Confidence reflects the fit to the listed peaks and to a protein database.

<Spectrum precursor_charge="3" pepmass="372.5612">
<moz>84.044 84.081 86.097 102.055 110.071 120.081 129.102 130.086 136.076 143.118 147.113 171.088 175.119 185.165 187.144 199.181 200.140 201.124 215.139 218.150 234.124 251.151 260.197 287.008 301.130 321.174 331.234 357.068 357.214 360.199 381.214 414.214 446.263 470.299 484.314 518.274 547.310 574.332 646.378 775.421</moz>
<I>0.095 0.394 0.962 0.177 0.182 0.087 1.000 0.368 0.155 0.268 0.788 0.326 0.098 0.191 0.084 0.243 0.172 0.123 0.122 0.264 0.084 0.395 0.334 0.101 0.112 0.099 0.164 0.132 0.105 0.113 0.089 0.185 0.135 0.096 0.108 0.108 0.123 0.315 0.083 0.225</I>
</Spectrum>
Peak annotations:
mz,ion
147.113,y1
260.197,y2
187.144,y3^2+
357.214,b3
129.102,y1-18
130.086,y1-17
484.314,y4-18
201.124,a2
84.044,immonium E-18
84.081,immonium K-17
86.097,immonium L/I
102.055,immonium E
What it could be: {"N(+0.98)LKKEELIK": "near certain, 99%"}
Elemental formula: C50H90N12O16 | Theoretical neutral mass: 1114.6598 Da | Precursor error: +1.8 ppm | Explained intensity: 49% | Backbone bonds with an ion: 4 of 8 | Precursor neutral mass: 1114.662 Da | Order not fixed by the main ion series: N1-K3, K4-E6

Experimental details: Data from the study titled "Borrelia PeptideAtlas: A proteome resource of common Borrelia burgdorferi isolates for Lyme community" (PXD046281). The origin of the sample is Borreliella burgdorferi. Conditions of this sample: run type: fraction series; strain: B31-5A4; extract: total proteome, high pH reversed-phase fractionation; fraction: fraction 4.